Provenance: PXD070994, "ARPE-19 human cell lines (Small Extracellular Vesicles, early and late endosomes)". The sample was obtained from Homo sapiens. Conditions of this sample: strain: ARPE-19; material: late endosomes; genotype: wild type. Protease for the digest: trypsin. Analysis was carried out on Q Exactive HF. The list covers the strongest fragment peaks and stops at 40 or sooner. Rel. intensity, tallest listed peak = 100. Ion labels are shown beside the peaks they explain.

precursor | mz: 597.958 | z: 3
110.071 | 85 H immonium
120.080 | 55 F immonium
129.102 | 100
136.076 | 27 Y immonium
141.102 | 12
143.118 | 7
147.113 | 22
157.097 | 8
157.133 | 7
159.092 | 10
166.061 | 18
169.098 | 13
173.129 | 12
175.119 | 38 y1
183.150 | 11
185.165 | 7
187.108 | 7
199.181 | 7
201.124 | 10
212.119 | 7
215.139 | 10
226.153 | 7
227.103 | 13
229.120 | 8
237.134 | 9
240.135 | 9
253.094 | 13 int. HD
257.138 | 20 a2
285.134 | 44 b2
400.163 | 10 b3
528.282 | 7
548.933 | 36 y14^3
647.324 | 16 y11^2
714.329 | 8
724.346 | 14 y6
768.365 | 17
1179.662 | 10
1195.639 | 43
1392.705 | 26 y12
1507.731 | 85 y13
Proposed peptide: FHDVLGNERPSAYMR (90%)
Elemental formula: C78H118N24O23S
Calculated monoisotopic mass: 1790.8522 Da
Intensity explained: 54%
Bonds covered: 6 of 14
Source protein: Transmembrane glycoprotein NMB (GPNMB, Q14956)
Residues: 25-39
Taxon: Homo sapiens
Measured neutral mass: 1790.852 Da
Order not shown by the fragments: L5-R9, P10-M14